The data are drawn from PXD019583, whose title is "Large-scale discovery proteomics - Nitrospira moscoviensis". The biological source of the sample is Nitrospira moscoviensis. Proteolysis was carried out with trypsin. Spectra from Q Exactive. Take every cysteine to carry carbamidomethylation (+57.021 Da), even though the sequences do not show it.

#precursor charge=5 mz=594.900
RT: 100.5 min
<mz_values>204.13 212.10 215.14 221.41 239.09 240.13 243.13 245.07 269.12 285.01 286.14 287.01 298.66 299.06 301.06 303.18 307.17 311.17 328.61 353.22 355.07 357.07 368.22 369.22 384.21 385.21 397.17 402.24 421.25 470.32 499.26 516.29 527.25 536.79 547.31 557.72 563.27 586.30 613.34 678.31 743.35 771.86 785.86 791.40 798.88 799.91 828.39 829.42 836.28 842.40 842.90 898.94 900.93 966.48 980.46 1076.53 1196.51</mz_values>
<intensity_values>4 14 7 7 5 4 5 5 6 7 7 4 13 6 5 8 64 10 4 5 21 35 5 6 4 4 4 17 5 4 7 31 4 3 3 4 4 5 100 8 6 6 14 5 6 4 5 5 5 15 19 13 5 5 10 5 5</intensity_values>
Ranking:
  SIDEM(ox)KDADELIGHILYLEGVPNVQR (prob. 0.90)
Modifications: oxidation on M5; Matched intensity: 60%; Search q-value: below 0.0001; From protein: Bacterioferritin (bfrB, A0A0K2G8K8); Protein's organism: Nitrospira moscoviensis
Annotation: 303.18 y2, 402.24 y3, 516.29 y4, 613.34 y5, 307.17 y5²⁺, 385.21 y7²⁺, 785.86 b14²⁺, 842.40 b15²⁺, 898.94 b16²⁺, 980.46 b17²⁺, 499.26 y4-NH3, 298.66 y5-NH3²⁺, 212.10 int. PN, 215.14 int. EL-CO, 243.13 int. EL, 245.07 int. DE, 311.17 int. VPN, 421.25 int. LIGH, 842.90 b15²⁺ 13C